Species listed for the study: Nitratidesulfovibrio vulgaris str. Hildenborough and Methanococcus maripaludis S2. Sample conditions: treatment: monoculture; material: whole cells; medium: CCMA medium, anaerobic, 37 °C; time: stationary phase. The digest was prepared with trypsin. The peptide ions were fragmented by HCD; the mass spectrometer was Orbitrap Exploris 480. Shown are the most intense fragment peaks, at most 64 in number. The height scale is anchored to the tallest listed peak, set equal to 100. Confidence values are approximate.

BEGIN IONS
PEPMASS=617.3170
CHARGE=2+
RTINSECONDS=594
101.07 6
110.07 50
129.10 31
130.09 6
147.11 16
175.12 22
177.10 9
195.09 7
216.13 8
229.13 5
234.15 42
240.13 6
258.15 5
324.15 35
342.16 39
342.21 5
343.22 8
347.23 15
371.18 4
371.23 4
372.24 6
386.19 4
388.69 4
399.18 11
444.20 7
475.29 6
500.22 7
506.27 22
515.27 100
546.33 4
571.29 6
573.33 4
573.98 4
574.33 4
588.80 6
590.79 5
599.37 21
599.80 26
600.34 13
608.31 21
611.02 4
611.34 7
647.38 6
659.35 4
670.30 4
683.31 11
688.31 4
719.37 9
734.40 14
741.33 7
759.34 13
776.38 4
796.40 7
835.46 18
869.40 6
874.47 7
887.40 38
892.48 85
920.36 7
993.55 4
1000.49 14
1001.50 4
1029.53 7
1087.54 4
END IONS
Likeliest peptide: GFHGTSTAQISK, probability 0.99
Intensity explained: 75% | Cleavages seen: 11 of 11 | Observed mass: 1232.619 Da | Order taken from the database: none
Fragment annotation: 515.27 [y10++]; 892.48 [y9]; 110.07 [H immonium]; 234.15 [y2]; 342.16 [b3]; 887.40 [b9]; 324.15 [b3-H2O]; 129.10 [y1-H2O]; 506.27 [y10-H2O++]; 608.31 [precursor-H2O++]; 835.46 [y8]; 147.11 [y1]; 347.23 [y3]; 1000.49 [b10]; 734.40 [y7]; 759.34 [b8]; 399.18 [b4]; 177.10 [a2]; 216.13 [y2-H2O]; 195.09 [int. HG]; 1029.53 [y10]; 500.22 [b5]; 444.20 [b9++]; 741.33 [b8-H2O]; 874.47 [y9-H2O]; 475.29 [y4]; 588.80 [y11++]; 130.09 [y1-NH3]; 647.38 [y6]; 101.07 [Q immonium]; 869.40 [b9-H2O]; 688.31 [b7]